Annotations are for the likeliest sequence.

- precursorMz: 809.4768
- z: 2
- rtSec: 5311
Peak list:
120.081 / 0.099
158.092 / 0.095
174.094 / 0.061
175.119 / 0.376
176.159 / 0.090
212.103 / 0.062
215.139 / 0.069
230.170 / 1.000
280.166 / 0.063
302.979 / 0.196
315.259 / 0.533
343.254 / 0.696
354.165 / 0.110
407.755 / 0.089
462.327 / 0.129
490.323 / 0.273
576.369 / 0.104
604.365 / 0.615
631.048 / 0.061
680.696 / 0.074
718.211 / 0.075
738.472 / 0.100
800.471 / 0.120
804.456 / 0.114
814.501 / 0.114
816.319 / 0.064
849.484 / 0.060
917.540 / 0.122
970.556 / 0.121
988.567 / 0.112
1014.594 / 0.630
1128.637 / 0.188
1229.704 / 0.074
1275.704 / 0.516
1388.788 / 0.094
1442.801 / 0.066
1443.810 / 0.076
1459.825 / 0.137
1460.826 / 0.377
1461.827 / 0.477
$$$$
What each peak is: {"175.119": "y1", "804.456": "y7", "917.540": "y8", "1014.594": "y9", "1128.637": "y10", "1275.704": "y11", "343.254": "b1", "490.323": "b2", "604.365": "b3", "814.501": "b5", "988.567": "b7", "1229.704": "b9", "158.092": "y1-17", "970.556": "b7-18", "315.259": "a1", "462.327": "a2", "576.369": "a3", "800.471": "prec-18(2+)", "212.103": "internal NP", "215.139": "internal TL", "120.081": "imm(F)", "230.170": "cleaved tag"}
Likeliest peptide: [TMT6plex]-LFNPLSSLQTLR (prob. 99%)
Formula: C71[13C]4H125N18[15N]O20
Theoretical neutral mass: 1616.9453 Da
Error: -3.9 ppm
Matched intensity: 73%
Backbone bonds with an ion: 8 of 11
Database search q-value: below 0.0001
Protein match: Carboxypeptidase N subunit 2 (CPN2, A0A9L0SFU2)
Residues: 231-242
Protein's organism: Equus caballus

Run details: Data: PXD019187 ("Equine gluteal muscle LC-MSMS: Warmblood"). Source organism: Equus caballus. Recorded for this sample: strain: Warmblood; material: gluteus medius muscle; mixed groups: myofibrillar myopathy and control horses in one TMT10 set; extract: RIPA buffer protein extract, tryptic peptides. Digestion of the proteins employed trypsin. Spectrometer: Q Exactive HF.